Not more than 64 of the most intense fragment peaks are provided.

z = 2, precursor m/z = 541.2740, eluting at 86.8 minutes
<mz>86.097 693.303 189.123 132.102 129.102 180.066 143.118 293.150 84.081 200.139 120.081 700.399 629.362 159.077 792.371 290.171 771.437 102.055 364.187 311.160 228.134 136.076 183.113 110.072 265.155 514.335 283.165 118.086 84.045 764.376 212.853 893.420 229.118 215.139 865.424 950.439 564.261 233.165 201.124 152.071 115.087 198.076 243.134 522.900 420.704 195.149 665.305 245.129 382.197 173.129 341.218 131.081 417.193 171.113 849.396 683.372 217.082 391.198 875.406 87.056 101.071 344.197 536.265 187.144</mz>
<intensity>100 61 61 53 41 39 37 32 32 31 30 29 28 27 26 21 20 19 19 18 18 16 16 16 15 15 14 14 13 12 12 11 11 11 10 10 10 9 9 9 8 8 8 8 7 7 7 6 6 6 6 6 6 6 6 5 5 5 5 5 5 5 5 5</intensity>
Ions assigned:
132.102 y1
189.123 y2
290.171 y3
417.193 b3
564.261 b4
693.303 b5
792.371 b6
893.420 b7
950.439 b8
171.113 y2-H2O
875.406 b7-H2O
536.265 a4
665.305 a5
764.376 a6
865.424 a7
84.045 imm. E-H2O
86.097 imm. L/I
102.055 imm. E
120.081 imm. F
Candidate sequences: {"REMFEVTGL": "very strong"}
Modifications: none
Error: +5.6 ppm
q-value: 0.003
Precursor neutral mass: 1080.533 Da
Order not fixed by the main ion series: R1-M3

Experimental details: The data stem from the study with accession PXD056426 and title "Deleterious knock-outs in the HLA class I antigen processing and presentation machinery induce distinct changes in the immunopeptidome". Sampled organism(s): Homo sapiens. Sample conditions: strain: HAP1; material: cultured cells; extract: HLA class I immunopeptides (W6/32 immunoprecipitation). Take into account that no protease digestion was applied to these peptides. Instrument: Q Exactive HF; fragmentation: HCD.